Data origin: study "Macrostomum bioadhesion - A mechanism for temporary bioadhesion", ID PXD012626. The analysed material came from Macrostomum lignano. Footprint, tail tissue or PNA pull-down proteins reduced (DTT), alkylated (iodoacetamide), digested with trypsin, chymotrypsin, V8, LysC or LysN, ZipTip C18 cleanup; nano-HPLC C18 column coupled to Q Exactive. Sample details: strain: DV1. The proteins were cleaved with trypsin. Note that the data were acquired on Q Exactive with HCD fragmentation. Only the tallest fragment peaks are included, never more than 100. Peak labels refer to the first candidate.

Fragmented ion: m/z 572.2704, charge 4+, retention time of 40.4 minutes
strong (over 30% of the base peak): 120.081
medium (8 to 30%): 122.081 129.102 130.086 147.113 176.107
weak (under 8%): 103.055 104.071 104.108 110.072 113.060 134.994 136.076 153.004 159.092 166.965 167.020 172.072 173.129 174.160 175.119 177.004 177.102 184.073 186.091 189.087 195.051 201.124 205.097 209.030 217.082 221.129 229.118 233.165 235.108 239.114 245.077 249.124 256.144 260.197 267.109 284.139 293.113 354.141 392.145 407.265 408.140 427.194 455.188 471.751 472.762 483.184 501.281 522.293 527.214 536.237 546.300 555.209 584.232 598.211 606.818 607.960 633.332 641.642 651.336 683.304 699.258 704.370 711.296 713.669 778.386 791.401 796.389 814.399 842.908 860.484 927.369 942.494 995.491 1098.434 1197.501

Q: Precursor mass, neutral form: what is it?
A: Take the m/z, subtract 1.00728, multiply what remains by 4, and you get 2285.052 Da.

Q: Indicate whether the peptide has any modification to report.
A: No, none.

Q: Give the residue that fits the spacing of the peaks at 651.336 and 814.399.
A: The difference is 163.063, which corresponds to tyrosine (Y), residue mass 163.063.

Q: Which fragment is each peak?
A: 147.113 is y(1); 260.197 is y(2); 407.265 is y(3); 522.293 is y(4); 651.336 is y(5); 814.399 is y(6); 942.494 is y(7); 471.751 is y(7)^2+; 606.818 is y(10)^2+; 778.386 is y(13)^2+; 842.908 is y(14)^2+; 607.960 is y(15)^3+; 641.642 is y(16)^3+; 713.669 is y(18)^3+; 249.124 is b(2); 129.102 is y(1)-H2O; 130.086 is y(1)-NH3; 796.389 is y(6)-H2O; 221.129 is a(2); 172.072 is int GN; 189.087 is int TD-CO; 201.124 is int DL-CO; 217.082 is int TD; 229.118 is int DL; 239.114 is int TH; 245.077 is int ED; 267.109 is int HE; 293.113 is int YE; 354.141 is int DTH; 392.145 is int EDF; 408.140 is int YED; 455.188 is int TDTH; 483.184 is int DTHE; 536.237 is int KYED; 555.209 is int YEDF; 110.072 is imm(H); 120.081 is imm(F); 136.076 is imm(Y)

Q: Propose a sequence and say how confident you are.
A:
  FTDTHEDLDGNVKYEDFIK - confident

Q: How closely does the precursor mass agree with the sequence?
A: Compared with the calculated m/z (572.2695), the error amounts to +1.6 ppm.